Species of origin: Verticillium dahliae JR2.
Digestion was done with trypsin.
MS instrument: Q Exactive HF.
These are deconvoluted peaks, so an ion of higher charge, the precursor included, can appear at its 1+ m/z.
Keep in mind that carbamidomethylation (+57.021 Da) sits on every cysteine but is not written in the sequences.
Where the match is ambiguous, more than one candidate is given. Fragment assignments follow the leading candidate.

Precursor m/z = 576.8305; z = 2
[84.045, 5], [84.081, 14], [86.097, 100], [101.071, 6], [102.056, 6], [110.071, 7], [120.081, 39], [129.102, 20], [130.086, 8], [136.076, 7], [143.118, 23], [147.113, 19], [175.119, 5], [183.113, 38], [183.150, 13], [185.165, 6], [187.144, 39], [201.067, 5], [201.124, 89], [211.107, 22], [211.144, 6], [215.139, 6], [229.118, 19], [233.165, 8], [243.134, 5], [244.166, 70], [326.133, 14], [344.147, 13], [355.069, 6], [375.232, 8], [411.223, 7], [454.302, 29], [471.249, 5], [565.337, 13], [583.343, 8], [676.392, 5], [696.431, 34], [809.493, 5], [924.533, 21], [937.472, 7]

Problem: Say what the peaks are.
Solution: 147.11 -> y1, 244.17 -> y2, 454.30 -> y4, 583.34 -> y5, 696.43 -> y6, 924.53 -> y8, 229.12 -> b2, 344.15 -> b3, 129.10 -> y1-H2O, 130.09 -> y1-NH3, 565.34 -> y5-H2O, 211.11 -> b2-H2O, 326.13 -> b3-H2O, 102.06 -> a1, 201.12 -> a2, 183.15 -> internal PI-CO, 211.14 -> internal PI, 215.14 -> internal IE-CO, 243.13 -> internal IE, 471.25 -> internal DIIE, 84.05 -> imm. E-H2O, 84.08 -> imm. K-NH3, 86.10 -> imm. L/I

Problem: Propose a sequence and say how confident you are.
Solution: EVDIIEPIPK, probability 0.99

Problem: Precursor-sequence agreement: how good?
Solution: m/z calculated: 576.8292. Resulting error: +2.3 ppm.

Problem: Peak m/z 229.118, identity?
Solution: The m/z 229.118 peak is b2, meaning the first 2 residues (EV), charge 1+.